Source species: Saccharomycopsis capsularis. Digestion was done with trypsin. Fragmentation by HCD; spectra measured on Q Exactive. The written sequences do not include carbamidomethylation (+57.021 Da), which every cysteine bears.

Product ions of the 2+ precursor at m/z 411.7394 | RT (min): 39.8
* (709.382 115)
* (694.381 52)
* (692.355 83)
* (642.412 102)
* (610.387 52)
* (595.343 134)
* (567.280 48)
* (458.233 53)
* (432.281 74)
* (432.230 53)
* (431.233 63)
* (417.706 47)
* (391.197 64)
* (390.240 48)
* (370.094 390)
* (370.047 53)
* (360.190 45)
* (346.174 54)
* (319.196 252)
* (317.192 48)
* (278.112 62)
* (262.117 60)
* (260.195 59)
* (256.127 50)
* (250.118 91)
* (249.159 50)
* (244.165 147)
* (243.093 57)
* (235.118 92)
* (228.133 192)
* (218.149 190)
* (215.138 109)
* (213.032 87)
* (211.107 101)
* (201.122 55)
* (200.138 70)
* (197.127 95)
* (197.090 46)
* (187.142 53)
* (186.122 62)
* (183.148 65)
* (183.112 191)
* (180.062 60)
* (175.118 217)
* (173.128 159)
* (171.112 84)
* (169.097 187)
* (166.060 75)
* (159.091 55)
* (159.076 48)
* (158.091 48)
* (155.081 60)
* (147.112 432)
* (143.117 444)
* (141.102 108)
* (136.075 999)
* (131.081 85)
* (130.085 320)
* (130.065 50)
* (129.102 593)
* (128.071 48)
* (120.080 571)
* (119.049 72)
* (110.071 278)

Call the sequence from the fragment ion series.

Precursor (2+) at m/z 411.7394: neutral mass 821.464 Da.

From a start of water plus a proton (19.018), the y ions read from the C-terminal end:
y1 147.112: +128.094 = K
y2 218.149: +71.037 = A
y3 319.196: +101.047 = T
y4 432.281: +113.085 = L/I
y5 595.343: +163.062 = Y
y6 709.382: +114.039 = N
From the final y ion to the whole peptide (MH+): 113.09 = L/I

b ladder, read from the N-terminal end, beginning with a proton (1.007):
b2 228.133: +227.126 = tentatively A + R, or L/I + N, or Q + V, order unknown
b3 391.197: +163.064 = Y

LNYLTAK matches; calculated mass 821.465 Da. The ladders do not distinguish L from I.

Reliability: 99%
Marked peaks: 129.102: y1-H2O | 130.085: y1-NH3 | 136.075: imm. Y | 147.112: y1 | 200.138: a2 | 201.122: y2-NH3 | 211.107: b2-NH3 | 218.149: y2 | 228.133: b2 | 319.196: y3 | 391.197: b3 | 432.281: y4 | 595.343: y5 | 692.355: y6-NH3 | 709.382: y6